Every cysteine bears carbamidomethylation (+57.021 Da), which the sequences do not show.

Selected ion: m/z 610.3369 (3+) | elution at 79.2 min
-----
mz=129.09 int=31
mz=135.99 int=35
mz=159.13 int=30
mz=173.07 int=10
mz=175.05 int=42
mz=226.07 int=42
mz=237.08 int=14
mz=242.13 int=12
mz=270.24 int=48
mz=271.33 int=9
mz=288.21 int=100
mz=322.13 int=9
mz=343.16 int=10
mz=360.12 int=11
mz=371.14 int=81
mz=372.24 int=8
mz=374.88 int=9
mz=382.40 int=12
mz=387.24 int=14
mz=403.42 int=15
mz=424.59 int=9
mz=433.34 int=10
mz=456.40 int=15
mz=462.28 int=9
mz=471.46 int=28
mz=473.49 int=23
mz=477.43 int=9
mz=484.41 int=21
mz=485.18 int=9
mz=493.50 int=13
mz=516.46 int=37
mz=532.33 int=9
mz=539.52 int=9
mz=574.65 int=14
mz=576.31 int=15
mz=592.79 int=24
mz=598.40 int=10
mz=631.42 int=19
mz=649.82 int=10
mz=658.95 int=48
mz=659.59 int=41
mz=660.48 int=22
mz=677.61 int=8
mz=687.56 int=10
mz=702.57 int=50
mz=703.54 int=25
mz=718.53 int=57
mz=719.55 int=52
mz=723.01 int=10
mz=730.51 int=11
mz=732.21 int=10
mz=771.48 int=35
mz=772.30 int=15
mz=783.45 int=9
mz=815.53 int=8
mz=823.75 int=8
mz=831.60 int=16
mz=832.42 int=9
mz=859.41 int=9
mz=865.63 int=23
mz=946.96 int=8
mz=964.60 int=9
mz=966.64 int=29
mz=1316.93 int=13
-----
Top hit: SSLPKPGPVTYWLDLR 99%
Bond coverage: 7 of 15
Peak assignments: 135.99: immonium Y; 159.13: immonium W; 175.05: y1 or b2; 270.24: y2-H2O or b3-H2O; 288.21: y2 or b3; 403.42: y3; 433.34: y6^2+; 516.46: y4; 658.95: y11^2+; 702.57: y5; 703.54: y5 iso1; 723.01: y12^2+; 771.48: y13^2+ or b14^2+; 865.63: y6; 964.60: b10; 966.64: y7; 1316.93: y11

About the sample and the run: Source organism: Methylorubrum extorquens PA1. Experimental condition: strain: PA1; material: bacterial cells. The protease used was trypsin. Instrument: Orbitrap Fusion; fragmentation: HCD. Expect fragment mass errors of up to 0.5 m/z.